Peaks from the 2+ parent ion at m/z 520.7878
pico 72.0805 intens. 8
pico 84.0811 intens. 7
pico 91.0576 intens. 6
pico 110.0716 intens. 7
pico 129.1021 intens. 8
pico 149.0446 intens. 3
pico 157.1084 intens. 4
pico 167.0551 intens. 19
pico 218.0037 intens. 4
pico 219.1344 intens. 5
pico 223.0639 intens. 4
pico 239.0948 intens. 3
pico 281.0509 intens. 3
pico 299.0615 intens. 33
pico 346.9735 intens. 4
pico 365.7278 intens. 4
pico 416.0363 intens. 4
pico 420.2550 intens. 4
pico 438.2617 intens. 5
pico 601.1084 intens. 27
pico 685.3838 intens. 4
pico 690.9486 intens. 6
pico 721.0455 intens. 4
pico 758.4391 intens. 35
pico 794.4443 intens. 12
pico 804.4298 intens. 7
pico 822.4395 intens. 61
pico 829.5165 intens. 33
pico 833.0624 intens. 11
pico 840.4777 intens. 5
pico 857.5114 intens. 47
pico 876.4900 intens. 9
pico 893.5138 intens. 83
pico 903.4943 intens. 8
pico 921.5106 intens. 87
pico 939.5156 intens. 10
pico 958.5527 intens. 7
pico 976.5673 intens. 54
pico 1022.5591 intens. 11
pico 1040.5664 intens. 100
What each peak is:
m/z 1040.5664: prec
m/z 921.5106: b8
m/z 893.5138: a8
m/z 822.4395: b7
m/z 857.5114: b8-CH4SO
m/z 758.4391: b7-CH4SO
m/z 794.4443: a7
m/z 72.0805: imm. V
m/z 903.4943: b8-H2O
m/z 84.0811: imm. K-NH3
m/z 804.4298: b7-H2O
m/z 110.0716: imm. H
m/z 219.1344: y2
m/z 685.3838: b6
Suggested sequence: RPM(+15.99)KVGHVT
Estimated confidence: 0.90
Mods: oxidation on M3
Precursor error: +1.3 ppm
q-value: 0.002
Protein match: RNA-binding protein 39 (RBM39, Q14498)
Protein positions: 319-327
Neutral mass: 1039.561 Da

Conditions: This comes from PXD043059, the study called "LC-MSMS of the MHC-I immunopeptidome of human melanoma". The biological source of the sample is Homo sapiens. Recorded for this sample: extract: MHC class I immunoprecipitated peptides. No protease was used to prepare these peptides. The measurements were made on orbitrap.